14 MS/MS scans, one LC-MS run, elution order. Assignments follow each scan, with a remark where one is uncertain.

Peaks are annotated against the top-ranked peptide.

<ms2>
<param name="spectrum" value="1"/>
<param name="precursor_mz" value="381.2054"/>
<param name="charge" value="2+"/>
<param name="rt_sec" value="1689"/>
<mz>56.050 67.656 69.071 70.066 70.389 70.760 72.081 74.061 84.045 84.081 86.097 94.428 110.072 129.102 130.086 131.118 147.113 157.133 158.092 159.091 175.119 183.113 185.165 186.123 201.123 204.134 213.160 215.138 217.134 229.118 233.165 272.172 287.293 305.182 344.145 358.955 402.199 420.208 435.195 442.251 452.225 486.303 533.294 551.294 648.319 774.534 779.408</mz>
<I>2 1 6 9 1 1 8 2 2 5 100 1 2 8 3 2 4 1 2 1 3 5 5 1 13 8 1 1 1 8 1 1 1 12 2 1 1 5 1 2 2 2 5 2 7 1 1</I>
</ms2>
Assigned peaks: {"147.11": "y1", "204.13": "y2", "305.18": "y3", "420.21": "y4", "533.29": "y5", "648.32": "y6", "229.12": "b2", "129.10": "y1-H2O", "130.09": "y1-NH3", "186.12": "y2-H2O", "402.20": "y4-H2O", "201.12": "a2", "344.15": "int DLD", "74.06": "Imm-T", "84.08": "Imm-K-NH3", "86.10": "Imm-L/I"}
Peptide call: IDLDTGK (90%)

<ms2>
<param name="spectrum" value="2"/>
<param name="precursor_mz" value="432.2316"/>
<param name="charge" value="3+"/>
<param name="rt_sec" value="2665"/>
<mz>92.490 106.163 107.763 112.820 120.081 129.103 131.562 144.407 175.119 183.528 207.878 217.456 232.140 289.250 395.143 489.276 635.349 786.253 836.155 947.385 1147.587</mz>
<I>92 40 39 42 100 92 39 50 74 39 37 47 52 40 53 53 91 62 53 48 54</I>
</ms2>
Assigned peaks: no ion series assigned
Peptide call: not identified

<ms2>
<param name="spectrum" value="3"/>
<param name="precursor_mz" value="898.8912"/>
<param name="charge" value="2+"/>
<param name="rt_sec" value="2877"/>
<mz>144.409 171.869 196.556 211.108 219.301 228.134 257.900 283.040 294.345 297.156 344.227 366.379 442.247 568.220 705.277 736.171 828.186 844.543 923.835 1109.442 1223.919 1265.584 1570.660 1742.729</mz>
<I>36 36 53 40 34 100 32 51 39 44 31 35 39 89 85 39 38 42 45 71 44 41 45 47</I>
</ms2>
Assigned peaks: {"568.22": "y4", "705.28": "y5", "1109.44": "y8", "228.13": "b2", "211.11": "b2-NH3", "297.16": "b3-H2O"}
Peptide call: VQSIEMEQFHC[+57.0215]C[+57.0215]TK (90%)

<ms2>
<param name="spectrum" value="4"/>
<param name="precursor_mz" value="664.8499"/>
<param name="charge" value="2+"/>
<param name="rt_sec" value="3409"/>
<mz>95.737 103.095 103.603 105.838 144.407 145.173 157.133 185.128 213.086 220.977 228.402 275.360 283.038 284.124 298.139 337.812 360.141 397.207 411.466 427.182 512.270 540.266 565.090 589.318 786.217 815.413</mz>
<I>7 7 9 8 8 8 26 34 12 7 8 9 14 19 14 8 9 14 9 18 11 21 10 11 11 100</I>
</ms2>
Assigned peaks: {"589.32": "y5", "815.41": "y7", "185.13": "b2", "397.21": "b4-H2O", "157.13": "a2", "298.14": "int PEA", "427.18": "int PEAE", "540.27": "int PEAEL"}
Peptide call: LAETVPEAELEK (90%)

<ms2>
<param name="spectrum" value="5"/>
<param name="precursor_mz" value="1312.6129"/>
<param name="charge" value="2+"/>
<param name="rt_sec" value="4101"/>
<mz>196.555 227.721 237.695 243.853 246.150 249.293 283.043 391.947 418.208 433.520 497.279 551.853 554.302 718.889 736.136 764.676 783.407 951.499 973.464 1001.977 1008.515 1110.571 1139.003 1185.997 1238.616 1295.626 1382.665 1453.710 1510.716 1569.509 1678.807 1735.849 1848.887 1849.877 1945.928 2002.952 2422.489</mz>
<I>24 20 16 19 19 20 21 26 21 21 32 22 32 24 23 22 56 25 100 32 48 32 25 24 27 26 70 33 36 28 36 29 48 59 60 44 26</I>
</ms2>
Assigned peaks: {"497.28": "y5", "554.30": "y6", "783.41": "y9", "951.50": "y11", "1008.52": "y12", "1238.62": "y14", "1295.63": "y15", "1382.67": "y16", "1453.71": "y17", "1510.72": "y18", "1678.81": "y20", "1735.85": "y21", "1848.89": "y22", "1945.93": "y23", "973.46": "y23^2+", "2002.95": "y24", "1001.98": "y24^2+", "1849.88": "y22 M+1"}
Peptide call: GFTGMQGPP[+15.9949]GPAGASGETGPAGTAGPAGPR (98%)

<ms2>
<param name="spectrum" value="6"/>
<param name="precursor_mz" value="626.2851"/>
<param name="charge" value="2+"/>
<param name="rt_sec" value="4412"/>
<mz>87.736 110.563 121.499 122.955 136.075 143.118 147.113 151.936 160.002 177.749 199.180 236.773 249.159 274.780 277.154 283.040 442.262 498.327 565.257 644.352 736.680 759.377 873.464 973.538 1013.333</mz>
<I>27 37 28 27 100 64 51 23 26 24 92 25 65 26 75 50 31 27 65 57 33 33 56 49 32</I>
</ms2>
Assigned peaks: no ion series assigned
Peptide call: no peptide assigned

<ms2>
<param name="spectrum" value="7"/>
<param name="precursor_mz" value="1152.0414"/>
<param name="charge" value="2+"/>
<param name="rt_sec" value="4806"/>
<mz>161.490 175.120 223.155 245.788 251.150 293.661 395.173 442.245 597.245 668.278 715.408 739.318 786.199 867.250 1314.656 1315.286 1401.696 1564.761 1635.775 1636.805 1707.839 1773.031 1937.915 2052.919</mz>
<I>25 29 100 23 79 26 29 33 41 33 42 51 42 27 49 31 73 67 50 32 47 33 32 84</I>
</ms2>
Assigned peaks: {"175.12": "y1", "715.41": "y7", "1314.66": "y12", "1401.70": "y13", "1564.76": "y14", "1635.78": "y15", "1937.92": "y18", "2052.92": "y19", "251.15": "b2", "597.25": "b5", "668.28": "b6", "739.32": "b7", "223.16": "a2"}
Peptide call: HIDC[+57.0215]AAAYSNEQEVGEALAVR (90%)

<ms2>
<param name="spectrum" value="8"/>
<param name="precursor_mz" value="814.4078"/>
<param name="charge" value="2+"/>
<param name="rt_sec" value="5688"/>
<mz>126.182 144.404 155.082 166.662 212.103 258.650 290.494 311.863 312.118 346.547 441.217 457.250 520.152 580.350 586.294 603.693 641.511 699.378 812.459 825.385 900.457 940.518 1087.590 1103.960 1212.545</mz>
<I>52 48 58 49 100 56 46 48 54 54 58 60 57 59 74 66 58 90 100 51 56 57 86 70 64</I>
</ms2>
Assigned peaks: {"457.25": "y4", "586.29": "y5", "699.38": "y6", "812.46": "y7", "940.52": "y8", "1087.59": "y9", "312.12": "b3-H2O"}
Peptide call: EAEPNFQLLENPAR (90%)

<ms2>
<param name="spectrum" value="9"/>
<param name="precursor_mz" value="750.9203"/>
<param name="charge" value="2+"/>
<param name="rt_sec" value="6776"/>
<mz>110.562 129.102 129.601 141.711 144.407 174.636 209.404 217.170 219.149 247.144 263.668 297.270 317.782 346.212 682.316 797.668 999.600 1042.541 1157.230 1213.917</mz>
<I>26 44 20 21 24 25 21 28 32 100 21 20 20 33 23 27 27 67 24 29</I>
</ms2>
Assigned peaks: {"1042.54": "y8", "247.14": "b2", "346.21": "b3", "219.15": "a2"}
Peptide call: VFVIPC[+57.0215]IQQIQR (90%)

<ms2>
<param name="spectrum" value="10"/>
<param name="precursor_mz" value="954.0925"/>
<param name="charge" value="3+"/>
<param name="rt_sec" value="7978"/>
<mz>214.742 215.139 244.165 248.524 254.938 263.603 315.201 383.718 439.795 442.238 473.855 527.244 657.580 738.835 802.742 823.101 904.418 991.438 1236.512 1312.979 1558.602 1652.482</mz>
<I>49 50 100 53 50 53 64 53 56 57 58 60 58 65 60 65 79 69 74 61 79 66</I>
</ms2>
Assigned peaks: {"244.17": "y2", "315.20": "y3", "904.42": "y9", "991.44": "y10", "1558.60": "y14", "527.24": "b5-H2O"}
Peptide call: SNTEILFGPTEIYC[+57.0215]DESGSWSGDAPK (60%); or anything else (40%)

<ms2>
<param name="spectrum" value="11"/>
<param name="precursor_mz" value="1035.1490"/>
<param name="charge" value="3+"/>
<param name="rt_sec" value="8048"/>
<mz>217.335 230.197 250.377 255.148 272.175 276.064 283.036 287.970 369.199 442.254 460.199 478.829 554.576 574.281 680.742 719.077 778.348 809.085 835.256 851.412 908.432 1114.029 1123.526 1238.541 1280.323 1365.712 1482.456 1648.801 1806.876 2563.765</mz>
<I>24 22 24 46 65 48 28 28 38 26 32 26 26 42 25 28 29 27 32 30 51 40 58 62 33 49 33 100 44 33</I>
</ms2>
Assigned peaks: {"369.20": "y3", "851.41": "y7", "908.43": "y8", "1123.53": "y10", "1238.54": "y11", "1648.80": "y15", "1806.88": "y17", "460.20": "b3", "272.18": "a2", "276.06": "int C[+57.0215]D"}
Peptide call: WLC[+57.0215]DVGFGSAGFSAPLSLDTNGPQEQGHR (90%)

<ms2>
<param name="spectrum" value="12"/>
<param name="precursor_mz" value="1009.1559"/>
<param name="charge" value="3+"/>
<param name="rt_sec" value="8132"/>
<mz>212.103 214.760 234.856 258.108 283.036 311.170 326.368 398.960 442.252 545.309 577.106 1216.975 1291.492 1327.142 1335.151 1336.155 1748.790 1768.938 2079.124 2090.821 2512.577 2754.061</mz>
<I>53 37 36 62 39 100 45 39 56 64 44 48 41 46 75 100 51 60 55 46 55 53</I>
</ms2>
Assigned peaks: no ion series assigned
Peptide call: unknown

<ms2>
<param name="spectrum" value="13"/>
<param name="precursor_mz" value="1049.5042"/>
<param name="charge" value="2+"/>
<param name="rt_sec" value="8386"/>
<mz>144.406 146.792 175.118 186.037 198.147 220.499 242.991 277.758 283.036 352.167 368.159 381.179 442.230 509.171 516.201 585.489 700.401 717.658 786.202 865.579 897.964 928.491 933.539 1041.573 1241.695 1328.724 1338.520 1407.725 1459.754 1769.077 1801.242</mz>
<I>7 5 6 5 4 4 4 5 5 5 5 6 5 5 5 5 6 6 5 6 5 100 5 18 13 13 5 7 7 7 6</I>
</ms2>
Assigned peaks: {"175.12": "y1", "700.40": "y6", "928.49": "y8", "1041.57": "y9", "1241.70": "y11", "1328.72": "y12", "1459.75": "y13"}
Peptide call: EMYTNMSSLIPMTPVIDR (90%)

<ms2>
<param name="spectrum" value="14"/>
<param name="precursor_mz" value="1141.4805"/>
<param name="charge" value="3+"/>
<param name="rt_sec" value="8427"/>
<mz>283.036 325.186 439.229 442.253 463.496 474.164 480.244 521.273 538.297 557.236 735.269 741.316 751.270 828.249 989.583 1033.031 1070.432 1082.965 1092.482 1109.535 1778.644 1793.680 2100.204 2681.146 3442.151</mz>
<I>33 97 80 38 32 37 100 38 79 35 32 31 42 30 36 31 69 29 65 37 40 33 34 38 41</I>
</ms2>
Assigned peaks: {"480.24": "y4", "1070.43": "y9", "1793.68": "y15", "735.27": "b7", "1092.48": "b10", "557.24": "b6-H2O", "325.19": "int PVQ", "439.23": "int PVQN", "538.30": "int PVQNV"}
Peptide call: TGAMDVC[+57.0215]PFIPVQNVSM[+15.9949]DDC[+57.0215]VNC[+57.0215]ANMFGEK (55%); or TGAMDVC[+57.0215]PFIPVQNVSMDDC[+57.0215]VNC[+57.0215]ANM[+15.9949]FGEK (5%); or anything else (40%)

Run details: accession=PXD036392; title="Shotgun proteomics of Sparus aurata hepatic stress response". Material from Sparus aurata was analysed. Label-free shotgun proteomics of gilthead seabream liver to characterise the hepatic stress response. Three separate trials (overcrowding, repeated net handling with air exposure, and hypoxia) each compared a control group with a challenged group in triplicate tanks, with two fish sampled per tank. Sample conditions: material: liver; trial: net handling; time: 45 days. Digestion protease: trypsin. Data acquired on Q Exactive.